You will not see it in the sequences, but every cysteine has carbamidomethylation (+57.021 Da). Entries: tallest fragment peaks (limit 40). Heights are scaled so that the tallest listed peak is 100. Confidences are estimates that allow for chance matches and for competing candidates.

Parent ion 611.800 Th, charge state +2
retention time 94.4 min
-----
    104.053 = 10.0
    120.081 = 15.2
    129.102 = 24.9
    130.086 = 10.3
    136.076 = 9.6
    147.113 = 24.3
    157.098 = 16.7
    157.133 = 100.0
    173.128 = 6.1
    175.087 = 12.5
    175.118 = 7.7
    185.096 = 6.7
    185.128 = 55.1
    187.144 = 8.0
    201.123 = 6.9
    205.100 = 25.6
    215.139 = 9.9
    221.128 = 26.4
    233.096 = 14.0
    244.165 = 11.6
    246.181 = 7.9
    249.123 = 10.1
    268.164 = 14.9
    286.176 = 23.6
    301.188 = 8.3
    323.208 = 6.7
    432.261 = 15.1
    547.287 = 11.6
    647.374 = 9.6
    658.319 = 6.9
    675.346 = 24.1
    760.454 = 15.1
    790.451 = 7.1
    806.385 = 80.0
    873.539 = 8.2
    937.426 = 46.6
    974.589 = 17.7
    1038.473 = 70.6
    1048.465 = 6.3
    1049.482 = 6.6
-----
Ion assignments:
y1: 147.113
y2: 246.181
y3: 432.261
y4: 547.287
y5: 675.346
y6: 806.385
y7: 937.426
y8: 1038.473
b2: 185.128
b3: 286.176
y1-H2O: 129.102
y1-NH3: 130.086
y5-NH3: 658.319
b3-H2O: 268.164
a2: 157.133
int LT-CO: 187.144
int TM-CO: 205.100
int LT: 215.139
int TM: 233.096
M immonium: 104.053
Ranking:
* ALTMMQDWVK	99%
Formula: C54H87N13O15S2; Theoretical neutral mass: 1221.5886 Da; Matched intensity: 73%; Observed mass: 1221.585 Da
Another precursor seems to contribute: TFTLITNTLAK (2+, m/z 611.86): b2 249.123, y6 647.374, y7 760.454, y8 873.539, y9 974.589

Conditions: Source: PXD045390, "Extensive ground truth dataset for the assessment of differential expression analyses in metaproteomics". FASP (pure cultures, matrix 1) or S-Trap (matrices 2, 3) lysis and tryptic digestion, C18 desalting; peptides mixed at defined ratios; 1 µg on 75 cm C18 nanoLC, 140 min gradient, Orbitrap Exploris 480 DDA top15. Digestion: trypsin. Fragment spectra were generated by HCD and measured on Orbitrap Exploris 480.